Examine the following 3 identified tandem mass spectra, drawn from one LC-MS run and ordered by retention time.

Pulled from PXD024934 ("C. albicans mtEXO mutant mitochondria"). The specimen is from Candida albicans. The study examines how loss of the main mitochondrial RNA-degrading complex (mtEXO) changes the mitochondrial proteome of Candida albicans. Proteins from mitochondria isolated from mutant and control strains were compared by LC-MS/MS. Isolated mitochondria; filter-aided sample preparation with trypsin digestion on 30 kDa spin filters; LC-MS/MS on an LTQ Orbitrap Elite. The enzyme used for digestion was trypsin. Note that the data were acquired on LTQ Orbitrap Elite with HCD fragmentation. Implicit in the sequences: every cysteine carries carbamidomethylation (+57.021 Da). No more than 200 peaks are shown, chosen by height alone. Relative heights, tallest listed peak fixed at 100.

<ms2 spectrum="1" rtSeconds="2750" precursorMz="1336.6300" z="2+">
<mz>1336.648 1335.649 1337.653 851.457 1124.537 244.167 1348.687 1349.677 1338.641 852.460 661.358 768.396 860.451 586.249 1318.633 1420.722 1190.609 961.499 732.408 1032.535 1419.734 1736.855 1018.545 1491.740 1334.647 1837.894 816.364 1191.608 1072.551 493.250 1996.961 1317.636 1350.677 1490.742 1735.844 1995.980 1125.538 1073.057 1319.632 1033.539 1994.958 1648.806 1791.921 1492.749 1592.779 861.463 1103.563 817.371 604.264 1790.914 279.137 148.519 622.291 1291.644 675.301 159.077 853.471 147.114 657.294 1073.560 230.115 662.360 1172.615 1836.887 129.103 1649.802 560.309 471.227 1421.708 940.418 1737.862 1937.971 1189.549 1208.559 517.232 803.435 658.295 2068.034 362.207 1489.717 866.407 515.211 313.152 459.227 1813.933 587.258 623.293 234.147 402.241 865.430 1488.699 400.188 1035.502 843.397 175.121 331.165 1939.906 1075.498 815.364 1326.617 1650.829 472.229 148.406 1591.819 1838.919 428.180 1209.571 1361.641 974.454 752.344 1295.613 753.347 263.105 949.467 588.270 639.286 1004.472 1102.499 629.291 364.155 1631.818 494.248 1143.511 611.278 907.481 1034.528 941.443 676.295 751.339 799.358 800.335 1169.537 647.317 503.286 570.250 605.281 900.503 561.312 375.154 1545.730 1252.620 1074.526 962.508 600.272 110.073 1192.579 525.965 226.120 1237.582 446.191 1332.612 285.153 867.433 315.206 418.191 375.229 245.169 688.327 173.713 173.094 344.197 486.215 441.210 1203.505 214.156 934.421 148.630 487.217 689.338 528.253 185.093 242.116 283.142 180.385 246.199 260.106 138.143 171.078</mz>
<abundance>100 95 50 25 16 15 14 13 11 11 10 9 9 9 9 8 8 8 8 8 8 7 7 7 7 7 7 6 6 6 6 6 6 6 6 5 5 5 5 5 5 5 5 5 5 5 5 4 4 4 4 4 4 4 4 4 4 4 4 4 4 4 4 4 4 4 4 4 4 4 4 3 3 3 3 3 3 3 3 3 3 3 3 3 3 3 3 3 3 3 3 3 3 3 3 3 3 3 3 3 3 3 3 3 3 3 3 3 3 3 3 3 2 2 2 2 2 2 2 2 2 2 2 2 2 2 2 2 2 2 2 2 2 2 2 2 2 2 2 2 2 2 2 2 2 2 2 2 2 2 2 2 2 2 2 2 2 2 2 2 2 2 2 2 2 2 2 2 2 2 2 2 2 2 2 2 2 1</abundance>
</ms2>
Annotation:
y1: 147.114
y2: 244.167
y3: 315.206
y4: 402.241
y5: 503.286
y6: 560.309
y7: 661.358
y8: 732.408
y9: 803.435
y10: 860.451
y11: 961.499
y12: 1032.535
y13: 1103.563
y14: 1190.609
y15: 1291.644
y16: 1348.687
y17: 1419.734
y18: 1490.742
y19: 1591.819
y20: 1648.806
y21: 1735.844
y22: 1836.887
y23: 1937.971
y24: 1994.958
b2: 159.077
b3: 230.115
b4: 331.165
b5: 418.191
b7: 604.264
b8: 675.301
b11: 934.421
y1-H2O: 129.103
y14-H2O: 1172.615
y20-NH3: 1631.818
b4-H2O: 313.152
b5-H2O: 400.188
b6-H2O: 515.211
b7-H2O: 586.249
b8-H2O: 657.294
b10-H2O: 815.364
parent-NH3 2+: 1326.617
ATSD internal: 375.154
y2 isotope: 245.169
y6 isotope: 561.312
b8-H2O isotope: 658.295
y7 isotope: 662.360
b10-H2O isotope: 816.364
b10-H2O 2nd isotope: 817.371
y11 isotope: 962.508
y12 isotope: 1033.539
y14 isotope: 1191.608
y18 isotope: 1491.740
y18 2nd isotope: 1492.749
y20 isotope: 1649.802
y21 isotope: 1736.855
y21 2nd isotope: 1737.862
y22 isotope: 1837.894
Sequence: SAATSDAAGTTSGTAAGTSAATGAATGTSAPK isolated at M+3, high
PTMs: none; Chemical formula: C105H177N33O48; Calculated mass: 2668.2424 Da; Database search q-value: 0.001

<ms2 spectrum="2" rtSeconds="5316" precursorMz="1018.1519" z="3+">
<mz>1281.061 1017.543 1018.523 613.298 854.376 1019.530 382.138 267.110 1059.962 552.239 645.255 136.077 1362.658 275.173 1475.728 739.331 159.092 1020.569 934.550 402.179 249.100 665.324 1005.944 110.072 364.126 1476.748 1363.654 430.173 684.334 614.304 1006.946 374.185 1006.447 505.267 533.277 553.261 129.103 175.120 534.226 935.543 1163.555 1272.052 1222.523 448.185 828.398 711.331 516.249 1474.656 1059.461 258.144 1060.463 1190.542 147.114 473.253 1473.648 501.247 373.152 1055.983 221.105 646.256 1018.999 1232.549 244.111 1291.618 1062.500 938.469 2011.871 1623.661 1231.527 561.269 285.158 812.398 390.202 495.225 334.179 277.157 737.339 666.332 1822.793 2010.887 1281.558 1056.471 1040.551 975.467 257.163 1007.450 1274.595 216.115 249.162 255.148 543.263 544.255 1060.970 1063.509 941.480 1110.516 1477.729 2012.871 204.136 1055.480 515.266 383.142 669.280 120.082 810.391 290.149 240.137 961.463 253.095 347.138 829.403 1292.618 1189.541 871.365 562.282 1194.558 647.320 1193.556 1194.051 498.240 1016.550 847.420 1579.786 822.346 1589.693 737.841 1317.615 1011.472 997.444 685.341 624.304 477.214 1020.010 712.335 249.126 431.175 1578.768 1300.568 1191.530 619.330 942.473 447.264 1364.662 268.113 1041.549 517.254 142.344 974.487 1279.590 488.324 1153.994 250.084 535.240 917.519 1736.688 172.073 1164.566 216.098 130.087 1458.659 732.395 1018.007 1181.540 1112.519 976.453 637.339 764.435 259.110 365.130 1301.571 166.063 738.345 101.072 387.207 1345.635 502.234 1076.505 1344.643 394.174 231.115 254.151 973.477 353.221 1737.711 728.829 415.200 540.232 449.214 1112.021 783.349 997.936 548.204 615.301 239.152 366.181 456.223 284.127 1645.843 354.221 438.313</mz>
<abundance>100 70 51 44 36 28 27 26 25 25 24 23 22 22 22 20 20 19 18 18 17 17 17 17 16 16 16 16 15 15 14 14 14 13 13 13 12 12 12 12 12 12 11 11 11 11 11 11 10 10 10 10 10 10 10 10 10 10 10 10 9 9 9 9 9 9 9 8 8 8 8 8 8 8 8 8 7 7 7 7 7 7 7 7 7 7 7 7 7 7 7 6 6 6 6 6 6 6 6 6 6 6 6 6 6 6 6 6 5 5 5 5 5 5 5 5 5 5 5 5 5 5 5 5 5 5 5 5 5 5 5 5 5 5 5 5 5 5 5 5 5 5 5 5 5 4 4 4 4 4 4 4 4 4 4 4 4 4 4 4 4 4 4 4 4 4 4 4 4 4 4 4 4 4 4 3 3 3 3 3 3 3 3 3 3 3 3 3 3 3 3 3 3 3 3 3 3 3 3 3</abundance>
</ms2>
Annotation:
y1: 147.114
y2: 275.173
y3: 390.202
y4: 553.261
y5: 624.304
y6: 711.331
y7: 810.391
y8: 973.477
y10: 1189.541
y11: 1317.615
y17: 2010.887
y17 2+: 1005.944
y18 2+: 1055.480
y19 2+: 1112.021
y20 2+: 1193.556
b2: 267.110
b3: 382.138
b4: 495.225
b5: 552.239
b6: 665.324
b7: 828.398
b8: 941.480
b9: 1040.551
y1-H2O: 129.103
y1-NH3: 130.087
y2-H2O: 257.163
y2-NH3: 258.144
y11-NH3: 1300.568
y13-NH3 2+: 783.349
y17-NH3 2+: 997.444
b2-H2O: 249.100
b3-H2O: 364.126
b4-H2O: 477.214
b5-H2O: 534.226
b6-H2O: 647.320
b14-H2O: 1578.768
a6: 637.339
parent-H2O 3+: 1011.472
GIY internal: 334.179
HDL internal: 366.181
LGIY internal: 447.264
imm(Q): 101.072
imm(H): 110.072
imm(Y): 136.077
b2 isotope: 268.113
b3-H2O isotope: 365.130
b3 isotope: 383.142
b6 isotope: 666.332
y6 isotope: 712.335
b7 isotope: 829.403
y8 isotope: 974.487
y17 2+ isotope: 1006.447
y17 2+ 2nd isotope: 1006.946
y17 2+ 3rd isotope: 1007.450
b9 isotope: 1041.549
y18 2+ isotope: 1055.983
y19 2+ isotope: 1112.519
y10 isotope: 1190.542
y20 2+ isotope: 1194.051
y20 2+ 2nd isotope: 1194.558
y11-NH3 isotope: 1301.571
Sequence: EHDLGIYIVPSEDQHQSEYVSAYDQK isolated at M+2, very high
PTMs: none; Chemical formula: C134H196N34O48; Calculated mass: 3049.3941 Da; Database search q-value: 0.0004

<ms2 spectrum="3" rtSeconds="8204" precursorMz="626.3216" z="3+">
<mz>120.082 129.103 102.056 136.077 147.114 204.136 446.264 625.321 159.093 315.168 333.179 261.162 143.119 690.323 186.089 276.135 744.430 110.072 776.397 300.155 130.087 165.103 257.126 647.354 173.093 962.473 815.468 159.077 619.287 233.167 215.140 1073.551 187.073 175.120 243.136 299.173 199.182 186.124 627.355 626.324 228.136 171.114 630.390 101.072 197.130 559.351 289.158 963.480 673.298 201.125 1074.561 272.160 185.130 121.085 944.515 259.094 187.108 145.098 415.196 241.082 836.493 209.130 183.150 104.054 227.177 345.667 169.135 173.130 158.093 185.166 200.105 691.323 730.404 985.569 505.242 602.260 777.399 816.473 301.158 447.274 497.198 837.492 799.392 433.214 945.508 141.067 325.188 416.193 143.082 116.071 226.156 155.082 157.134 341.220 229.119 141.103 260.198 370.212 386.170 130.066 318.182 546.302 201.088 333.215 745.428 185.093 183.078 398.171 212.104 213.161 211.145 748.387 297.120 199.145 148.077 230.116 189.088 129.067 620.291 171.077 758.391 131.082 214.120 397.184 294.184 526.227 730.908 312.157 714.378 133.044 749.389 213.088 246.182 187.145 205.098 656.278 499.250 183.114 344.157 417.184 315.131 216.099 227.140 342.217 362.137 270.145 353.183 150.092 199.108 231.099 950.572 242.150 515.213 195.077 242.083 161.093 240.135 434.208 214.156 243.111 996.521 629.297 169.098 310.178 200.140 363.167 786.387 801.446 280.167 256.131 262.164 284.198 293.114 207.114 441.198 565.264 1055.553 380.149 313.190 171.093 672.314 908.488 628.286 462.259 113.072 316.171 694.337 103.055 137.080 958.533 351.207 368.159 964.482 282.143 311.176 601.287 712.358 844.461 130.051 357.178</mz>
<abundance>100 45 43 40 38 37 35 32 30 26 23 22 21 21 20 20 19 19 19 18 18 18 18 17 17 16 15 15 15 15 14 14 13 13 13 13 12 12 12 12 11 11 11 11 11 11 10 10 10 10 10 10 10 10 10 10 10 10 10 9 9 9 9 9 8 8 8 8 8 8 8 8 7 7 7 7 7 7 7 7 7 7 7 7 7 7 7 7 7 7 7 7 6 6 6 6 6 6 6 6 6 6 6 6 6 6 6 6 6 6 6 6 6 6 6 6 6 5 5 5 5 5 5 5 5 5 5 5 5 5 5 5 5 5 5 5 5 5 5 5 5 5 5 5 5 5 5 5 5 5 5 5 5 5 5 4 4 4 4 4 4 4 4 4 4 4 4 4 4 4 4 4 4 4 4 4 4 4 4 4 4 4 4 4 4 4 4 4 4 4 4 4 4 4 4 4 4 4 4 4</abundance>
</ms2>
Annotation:
y1: 147.114
y2: 204.136
y3: 333.179
y4: 446.264
y5: 559.351
y6: 630.390
y7: 744.430
y8: 815.468
y9: 944.515
y10: 1073.551
b2: 276.135
b3: 363.167
b4: 434.208
b5: 505.242
b6: 619.287
b7: 690.323
y1-H2O: 129.103
y1-NH3: 130.087
y2-H2O: 186.124
y2-NH3: 187.108
y3-H2O: 315.168
y10-H2O: 1055.553
y15-H2O 2+: 748.387
b4-H2O: 416.193
b4-NH3: 417.184
b6-NH3: 602.260
b7-H2O: 672.314
b7-NH3: 673.298
b8-NH3: 786.387
SAA-H2O internal: 212.104
SAA internal: 230.116
AAN internal: 257.126
EAN-H2O internal: 297.120
NAL internal: 299.173
IEG internal: 300.155
EAN internal: 315.131
SAAN internal: 344.157
ANAL internal: 370.212
EANA internal: 386.170
imm(Q): 101.072
imm(E): 102.056
imm(F): 120.082
imm(F) isotope: 121.085
IEG internal isotope: 301.158
y3-H2O isotope: 316.171
b6 isotope: 620.291
b7 isotope: 691.323
y7 isotope: 745.428
y8 isotope: 816.473
y10 isotope: 1074.561
Sequence: FQSAANALEEANAIIEGK isolated at M+1, very high
PTMs: none; Chemical formula: C81H130N22O29; Calculated mass: 1874.9374 Da; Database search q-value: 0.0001